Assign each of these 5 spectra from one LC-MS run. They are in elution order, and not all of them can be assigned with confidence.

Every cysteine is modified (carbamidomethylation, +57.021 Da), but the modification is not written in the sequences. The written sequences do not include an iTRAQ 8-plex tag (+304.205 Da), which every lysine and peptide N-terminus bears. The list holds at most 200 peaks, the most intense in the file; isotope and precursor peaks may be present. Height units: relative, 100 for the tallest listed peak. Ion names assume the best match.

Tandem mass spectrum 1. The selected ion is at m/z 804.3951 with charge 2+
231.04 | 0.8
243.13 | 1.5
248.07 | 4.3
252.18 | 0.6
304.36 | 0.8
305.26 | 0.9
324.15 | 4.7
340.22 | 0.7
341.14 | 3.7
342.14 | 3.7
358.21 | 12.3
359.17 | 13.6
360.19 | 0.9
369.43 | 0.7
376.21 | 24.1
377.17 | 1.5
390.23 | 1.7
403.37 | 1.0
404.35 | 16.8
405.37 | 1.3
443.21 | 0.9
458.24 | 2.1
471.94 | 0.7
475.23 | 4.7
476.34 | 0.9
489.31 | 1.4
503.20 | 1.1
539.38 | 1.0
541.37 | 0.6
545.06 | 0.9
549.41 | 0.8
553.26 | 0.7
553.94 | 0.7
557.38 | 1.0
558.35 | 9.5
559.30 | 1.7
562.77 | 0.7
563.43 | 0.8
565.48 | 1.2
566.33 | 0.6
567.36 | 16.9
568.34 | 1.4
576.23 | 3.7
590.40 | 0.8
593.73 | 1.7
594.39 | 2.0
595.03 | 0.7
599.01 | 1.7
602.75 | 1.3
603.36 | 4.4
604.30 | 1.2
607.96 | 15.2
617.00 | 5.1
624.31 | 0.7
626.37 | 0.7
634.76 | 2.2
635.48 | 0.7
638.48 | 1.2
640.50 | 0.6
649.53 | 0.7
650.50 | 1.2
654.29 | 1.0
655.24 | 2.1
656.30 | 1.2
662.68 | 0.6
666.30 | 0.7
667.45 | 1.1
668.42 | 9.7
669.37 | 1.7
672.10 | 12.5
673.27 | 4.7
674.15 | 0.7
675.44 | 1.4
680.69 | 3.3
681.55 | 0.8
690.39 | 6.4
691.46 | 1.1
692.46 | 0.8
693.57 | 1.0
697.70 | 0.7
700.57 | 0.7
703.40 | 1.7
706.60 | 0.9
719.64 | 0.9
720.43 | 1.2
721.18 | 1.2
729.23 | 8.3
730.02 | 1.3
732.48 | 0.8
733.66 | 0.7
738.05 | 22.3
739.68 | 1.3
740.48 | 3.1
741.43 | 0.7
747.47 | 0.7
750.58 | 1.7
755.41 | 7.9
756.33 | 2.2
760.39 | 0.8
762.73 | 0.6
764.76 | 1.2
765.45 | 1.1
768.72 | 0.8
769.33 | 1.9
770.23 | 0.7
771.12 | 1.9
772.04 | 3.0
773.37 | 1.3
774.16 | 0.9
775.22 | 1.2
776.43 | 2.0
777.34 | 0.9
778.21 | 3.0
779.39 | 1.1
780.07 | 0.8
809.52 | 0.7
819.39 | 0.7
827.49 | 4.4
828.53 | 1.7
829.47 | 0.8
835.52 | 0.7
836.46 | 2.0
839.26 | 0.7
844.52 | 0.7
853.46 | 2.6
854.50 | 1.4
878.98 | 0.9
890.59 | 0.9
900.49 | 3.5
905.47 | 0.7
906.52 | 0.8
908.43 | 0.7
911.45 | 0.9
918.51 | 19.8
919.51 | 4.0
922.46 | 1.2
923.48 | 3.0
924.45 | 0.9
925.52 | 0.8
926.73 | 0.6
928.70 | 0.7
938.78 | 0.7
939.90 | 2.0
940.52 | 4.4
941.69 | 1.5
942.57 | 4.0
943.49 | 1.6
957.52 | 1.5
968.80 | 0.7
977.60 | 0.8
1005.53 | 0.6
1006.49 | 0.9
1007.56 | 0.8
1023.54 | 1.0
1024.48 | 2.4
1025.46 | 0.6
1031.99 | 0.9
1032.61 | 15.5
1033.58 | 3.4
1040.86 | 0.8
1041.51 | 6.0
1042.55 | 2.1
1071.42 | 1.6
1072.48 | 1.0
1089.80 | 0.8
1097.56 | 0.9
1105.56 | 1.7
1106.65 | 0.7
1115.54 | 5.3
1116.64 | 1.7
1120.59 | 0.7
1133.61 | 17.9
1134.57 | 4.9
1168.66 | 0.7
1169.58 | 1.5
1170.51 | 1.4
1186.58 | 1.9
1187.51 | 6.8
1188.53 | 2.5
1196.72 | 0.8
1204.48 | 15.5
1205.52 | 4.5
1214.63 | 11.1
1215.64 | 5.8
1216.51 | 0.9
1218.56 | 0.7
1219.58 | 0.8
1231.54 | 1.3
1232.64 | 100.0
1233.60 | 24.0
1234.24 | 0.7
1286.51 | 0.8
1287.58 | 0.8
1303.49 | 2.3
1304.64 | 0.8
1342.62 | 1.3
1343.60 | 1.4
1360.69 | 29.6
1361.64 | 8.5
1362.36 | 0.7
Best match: no peptide assigned

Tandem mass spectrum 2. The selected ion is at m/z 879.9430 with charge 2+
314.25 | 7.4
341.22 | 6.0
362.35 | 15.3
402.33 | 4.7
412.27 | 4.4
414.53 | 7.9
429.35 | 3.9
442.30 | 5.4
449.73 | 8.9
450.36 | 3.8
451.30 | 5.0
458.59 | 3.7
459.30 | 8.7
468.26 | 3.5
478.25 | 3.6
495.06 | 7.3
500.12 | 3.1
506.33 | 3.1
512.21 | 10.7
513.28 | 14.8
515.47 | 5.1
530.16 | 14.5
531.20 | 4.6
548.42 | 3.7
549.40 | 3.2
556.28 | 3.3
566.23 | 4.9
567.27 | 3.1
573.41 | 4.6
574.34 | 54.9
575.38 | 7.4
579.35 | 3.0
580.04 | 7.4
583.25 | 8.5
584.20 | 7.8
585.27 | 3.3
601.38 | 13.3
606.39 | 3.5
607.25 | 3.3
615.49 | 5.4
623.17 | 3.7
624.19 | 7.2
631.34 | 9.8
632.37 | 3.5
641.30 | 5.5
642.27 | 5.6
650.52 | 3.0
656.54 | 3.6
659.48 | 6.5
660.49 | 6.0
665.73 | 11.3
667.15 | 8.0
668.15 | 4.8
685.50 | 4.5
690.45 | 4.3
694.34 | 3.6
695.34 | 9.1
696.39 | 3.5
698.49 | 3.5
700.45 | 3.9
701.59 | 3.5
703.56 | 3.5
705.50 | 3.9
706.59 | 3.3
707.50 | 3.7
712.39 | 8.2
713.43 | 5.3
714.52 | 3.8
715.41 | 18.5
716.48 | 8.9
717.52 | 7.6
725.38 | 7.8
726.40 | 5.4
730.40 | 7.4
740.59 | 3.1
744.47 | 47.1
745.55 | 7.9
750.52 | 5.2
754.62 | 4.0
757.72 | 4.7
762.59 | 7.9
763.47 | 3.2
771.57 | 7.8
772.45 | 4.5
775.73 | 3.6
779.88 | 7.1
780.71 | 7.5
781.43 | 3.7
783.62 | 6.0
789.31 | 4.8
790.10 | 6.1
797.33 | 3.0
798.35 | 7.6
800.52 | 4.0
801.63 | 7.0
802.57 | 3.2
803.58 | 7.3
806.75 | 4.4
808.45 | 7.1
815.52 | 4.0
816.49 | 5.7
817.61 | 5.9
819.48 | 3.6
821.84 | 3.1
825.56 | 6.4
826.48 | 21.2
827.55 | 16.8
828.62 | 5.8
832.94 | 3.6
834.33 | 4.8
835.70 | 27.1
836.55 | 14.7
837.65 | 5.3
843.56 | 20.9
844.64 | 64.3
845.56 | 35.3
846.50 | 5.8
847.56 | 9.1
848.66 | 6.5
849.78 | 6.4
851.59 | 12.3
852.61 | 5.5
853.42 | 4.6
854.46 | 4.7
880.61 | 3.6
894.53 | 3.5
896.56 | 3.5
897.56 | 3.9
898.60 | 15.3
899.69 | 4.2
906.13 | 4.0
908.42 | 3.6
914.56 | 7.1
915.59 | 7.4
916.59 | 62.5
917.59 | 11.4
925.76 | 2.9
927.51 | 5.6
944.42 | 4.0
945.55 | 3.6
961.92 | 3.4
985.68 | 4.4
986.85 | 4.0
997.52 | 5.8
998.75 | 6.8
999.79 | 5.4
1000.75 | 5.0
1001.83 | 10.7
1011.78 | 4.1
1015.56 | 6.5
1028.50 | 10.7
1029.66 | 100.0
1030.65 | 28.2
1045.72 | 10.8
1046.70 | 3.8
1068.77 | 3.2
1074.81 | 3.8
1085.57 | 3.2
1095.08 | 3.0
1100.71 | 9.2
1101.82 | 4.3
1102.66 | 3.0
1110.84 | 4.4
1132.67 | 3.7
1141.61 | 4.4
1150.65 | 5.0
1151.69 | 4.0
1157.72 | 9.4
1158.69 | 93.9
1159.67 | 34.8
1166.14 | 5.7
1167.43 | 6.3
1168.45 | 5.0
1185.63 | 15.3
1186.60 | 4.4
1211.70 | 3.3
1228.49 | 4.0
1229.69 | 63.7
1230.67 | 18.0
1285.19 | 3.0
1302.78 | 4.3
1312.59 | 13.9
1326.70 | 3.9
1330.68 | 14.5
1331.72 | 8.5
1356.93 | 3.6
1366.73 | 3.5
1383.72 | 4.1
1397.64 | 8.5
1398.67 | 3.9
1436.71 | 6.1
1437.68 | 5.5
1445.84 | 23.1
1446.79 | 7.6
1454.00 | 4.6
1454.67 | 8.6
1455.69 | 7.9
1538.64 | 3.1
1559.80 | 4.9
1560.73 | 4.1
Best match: no confident match

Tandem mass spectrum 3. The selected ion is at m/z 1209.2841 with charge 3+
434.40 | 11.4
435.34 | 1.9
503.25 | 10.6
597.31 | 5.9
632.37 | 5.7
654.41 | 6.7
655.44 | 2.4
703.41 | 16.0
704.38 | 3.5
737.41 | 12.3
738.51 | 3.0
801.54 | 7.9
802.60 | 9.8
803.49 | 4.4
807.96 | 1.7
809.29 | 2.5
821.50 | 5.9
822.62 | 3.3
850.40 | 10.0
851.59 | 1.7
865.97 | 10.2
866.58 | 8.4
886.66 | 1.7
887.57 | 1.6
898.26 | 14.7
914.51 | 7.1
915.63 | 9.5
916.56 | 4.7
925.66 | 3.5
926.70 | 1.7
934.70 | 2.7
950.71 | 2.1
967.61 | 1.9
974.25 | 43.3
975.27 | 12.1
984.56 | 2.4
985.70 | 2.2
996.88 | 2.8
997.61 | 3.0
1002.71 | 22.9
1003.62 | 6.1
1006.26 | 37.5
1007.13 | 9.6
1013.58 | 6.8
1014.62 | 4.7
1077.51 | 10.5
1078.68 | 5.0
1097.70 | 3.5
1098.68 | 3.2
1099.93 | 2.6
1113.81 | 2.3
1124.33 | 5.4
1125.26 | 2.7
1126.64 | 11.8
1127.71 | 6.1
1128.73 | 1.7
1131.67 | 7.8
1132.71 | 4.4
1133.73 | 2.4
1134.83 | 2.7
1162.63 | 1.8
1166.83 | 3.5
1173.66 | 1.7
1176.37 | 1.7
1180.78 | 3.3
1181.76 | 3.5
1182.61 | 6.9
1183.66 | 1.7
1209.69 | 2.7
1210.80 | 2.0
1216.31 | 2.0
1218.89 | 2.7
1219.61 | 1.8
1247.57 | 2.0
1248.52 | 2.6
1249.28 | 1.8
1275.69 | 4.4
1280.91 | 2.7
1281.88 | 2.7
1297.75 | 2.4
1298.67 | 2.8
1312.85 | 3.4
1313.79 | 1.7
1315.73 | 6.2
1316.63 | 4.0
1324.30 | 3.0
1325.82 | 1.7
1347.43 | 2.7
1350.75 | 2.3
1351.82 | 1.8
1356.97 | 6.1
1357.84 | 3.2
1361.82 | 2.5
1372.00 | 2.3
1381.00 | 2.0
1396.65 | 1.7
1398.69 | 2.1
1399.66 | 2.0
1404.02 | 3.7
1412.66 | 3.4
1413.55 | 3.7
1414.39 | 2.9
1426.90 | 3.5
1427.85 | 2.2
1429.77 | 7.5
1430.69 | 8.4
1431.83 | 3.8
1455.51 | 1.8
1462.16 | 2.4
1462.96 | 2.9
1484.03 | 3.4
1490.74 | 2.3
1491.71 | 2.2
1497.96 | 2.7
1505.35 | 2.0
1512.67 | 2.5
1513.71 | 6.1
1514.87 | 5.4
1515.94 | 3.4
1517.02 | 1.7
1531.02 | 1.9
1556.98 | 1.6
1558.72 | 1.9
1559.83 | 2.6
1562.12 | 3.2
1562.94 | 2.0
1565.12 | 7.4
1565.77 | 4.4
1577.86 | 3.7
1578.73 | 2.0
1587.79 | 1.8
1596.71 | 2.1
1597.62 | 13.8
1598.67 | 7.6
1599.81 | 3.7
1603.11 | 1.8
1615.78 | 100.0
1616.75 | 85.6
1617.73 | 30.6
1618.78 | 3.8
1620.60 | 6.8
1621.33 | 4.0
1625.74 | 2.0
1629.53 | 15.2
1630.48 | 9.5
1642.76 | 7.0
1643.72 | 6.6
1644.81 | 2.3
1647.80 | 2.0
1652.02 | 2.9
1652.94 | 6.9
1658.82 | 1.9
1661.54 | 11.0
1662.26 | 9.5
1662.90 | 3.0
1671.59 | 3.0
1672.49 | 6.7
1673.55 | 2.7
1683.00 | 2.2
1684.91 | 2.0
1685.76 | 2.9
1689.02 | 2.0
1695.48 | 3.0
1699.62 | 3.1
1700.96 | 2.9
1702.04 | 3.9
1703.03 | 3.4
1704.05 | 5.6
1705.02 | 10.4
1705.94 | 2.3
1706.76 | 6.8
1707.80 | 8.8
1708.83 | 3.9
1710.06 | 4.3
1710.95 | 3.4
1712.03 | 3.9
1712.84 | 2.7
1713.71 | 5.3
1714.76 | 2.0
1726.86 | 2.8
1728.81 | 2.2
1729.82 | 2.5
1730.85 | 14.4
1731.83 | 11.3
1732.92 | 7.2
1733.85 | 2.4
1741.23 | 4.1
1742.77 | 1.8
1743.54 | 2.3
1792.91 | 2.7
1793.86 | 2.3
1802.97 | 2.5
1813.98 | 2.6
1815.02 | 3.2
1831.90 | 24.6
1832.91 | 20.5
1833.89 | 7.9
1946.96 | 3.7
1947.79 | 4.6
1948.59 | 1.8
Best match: no peptide assigned

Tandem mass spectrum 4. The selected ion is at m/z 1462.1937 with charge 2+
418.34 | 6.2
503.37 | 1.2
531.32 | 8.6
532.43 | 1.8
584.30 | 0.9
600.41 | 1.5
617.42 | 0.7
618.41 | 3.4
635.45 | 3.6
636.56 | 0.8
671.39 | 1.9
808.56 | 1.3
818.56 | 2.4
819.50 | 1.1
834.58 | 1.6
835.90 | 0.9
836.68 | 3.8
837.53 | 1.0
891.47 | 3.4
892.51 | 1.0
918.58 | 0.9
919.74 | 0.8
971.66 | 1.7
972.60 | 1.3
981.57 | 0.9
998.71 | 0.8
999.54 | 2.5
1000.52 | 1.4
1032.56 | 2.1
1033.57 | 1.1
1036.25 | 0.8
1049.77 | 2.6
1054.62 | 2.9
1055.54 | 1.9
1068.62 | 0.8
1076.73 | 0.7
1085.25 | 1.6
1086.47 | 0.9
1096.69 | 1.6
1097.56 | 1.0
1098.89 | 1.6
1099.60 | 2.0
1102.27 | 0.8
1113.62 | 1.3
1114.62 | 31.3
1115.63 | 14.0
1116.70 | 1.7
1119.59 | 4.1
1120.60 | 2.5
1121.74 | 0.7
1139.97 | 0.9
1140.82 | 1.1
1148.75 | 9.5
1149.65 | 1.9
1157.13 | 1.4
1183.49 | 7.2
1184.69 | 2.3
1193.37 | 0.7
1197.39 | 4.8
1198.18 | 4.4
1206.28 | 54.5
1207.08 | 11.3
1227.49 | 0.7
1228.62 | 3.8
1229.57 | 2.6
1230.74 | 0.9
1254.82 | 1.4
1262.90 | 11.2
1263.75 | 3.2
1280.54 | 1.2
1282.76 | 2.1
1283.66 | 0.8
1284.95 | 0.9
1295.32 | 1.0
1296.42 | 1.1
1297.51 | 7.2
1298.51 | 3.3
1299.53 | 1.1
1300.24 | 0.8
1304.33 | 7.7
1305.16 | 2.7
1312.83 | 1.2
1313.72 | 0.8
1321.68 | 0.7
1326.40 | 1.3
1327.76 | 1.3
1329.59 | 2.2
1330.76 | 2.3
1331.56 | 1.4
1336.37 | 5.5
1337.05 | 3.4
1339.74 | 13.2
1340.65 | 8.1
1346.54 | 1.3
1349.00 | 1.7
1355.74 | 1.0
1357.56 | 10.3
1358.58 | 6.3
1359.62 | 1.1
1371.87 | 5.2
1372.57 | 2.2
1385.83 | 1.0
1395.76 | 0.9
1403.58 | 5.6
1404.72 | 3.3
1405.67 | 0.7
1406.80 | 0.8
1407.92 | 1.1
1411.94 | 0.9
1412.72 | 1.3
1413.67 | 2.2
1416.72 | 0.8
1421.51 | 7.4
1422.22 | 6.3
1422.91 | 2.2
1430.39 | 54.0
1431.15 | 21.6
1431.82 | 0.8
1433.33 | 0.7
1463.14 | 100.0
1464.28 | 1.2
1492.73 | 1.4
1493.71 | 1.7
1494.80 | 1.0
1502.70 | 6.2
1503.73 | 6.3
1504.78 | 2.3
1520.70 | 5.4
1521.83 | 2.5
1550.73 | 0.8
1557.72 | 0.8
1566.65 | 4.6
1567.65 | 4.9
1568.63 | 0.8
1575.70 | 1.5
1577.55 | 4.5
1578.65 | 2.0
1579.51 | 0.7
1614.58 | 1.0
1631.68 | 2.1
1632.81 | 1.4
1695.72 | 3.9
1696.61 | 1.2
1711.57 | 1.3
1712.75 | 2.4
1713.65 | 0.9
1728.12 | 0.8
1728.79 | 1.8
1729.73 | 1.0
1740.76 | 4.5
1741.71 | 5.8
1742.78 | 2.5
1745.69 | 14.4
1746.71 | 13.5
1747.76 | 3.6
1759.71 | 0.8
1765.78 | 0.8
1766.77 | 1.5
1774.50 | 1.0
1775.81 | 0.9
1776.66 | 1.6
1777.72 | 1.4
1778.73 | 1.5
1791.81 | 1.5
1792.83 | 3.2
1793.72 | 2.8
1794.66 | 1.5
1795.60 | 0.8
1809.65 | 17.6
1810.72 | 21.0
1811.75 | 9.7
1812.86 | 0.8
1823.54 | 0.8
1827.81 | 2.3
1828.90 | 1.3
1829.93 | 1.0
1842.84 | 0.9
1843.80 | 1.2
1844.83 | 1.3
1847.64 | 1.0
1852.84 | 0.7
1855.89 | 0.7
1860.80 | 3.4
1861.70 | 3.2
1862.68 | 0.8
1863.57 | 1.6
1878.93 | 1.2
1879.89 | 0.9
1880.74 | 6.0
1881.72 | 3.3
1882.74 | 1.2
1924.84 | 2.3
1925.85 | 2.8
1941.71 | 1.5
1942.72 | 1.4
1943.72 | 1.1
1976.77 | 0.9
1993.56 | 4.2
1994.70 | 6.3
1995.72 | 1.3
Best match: unknown

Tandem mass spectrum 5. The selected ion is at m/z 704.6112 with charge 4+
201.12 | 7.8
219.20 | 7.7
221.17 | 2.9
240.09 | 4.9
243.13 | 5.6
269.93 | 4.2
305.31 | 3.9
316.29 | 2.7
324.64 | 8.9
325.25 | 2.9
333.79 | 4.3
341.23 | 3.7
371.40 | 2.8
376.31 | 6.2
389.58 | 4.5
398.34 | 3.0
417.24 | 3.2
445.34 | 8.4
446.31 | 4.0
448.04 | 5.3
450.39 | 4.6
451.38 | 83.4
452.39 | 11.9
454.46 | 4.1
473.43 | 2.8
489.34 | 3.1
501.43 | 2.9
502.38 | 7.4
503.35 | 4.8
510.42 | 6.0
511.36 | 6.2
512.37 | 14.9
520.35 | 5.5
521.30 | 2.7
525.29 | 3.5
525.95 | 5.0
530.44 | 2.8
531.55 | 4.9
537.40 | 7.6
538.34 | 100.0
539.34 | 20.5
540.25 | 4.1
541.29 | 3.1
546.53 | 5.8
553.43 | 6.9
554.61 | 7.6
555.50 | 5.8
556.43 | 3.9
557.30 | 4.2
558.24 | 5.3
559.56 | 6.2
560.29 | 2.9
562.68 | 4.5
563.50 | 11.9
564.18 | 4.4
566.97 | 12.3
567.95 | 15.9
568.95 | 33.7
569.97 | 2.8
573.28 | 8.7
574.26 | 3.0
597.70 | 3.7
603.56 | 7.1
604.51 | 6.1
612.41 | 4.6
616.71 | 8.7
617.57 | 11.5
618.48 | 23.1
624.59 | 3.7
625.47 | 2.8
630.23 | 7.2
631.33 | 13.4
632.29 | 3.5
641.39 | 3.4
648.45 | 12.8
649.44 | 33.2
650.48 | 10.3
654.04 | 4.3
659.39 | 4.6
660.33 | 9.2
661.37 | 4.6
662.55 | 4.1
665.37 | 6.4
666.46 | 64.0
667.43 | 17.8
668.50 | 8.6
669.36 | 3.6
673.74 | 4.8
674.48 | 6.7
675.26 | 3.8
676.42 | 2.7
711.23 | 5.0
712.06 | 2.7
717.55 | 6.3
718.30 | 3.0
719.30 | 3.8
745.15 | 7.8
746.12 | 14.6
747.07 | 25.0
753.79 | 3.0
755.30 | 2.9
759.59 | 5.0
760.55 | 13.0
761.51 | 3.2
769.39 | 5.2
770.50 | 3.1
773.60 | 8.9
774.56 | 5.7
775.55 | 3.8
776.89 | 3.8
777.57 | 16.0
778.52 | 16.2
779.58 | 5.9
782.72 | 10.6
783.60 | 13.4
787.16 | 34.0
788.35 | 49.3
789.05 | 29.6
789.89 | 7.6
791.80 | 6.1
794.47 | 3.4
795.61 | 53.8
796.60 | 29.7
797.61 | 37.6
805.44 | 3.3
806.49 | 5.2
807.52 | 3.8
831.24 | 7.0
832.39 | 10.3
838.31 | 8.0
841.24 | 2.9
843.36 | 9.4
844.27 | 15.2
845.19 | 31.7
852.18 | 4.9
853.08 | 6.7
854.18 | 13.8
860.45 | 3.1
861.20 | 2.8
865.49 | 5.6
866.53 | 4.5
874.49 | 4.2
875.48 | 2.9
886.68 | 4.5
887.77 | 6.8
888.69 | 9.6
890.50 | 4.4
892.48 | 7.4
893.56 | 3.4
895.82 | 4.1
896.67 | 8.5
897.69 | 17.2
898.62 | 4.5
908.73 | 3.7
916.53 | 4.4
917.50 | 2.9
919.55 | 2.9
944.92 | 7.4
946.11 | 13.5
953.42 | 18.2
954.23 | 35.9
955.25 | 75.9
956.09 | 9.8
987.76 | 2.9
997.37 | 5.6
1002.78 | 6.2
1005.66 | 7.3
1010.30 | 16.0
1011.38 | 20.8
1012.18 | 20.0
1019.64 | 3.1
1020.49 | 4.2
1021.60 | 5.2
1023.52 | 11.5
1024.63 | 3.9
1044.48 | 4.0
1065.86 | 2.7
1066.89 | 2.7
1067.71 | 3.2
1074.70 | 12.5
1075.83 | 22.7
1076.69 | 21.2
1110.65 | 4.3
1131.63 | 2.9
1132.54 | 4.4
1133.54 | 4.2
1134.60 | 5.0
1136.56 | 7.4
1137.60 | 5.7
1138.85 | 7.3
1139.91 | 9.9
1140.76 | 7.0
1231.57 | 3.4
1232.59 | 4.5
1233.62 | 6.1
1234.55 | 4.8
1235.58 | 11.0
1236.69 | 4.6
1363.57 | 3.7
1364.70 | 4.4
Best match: none found

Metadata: Sample species: Rattus rattus. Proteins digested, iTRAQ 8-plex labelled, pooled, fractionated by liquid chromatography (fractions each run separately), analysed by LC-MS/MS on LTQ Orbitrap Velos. Experimental condition: material: INS-1E insulinoma cells; strain: INS-1E. The digest was prepared with trypsin. The instrument in this experiment was LTQ Orbitrap Velos; ions were fragmented by CID. Fragment masses are of low resolution, good to about 0.5 m/z.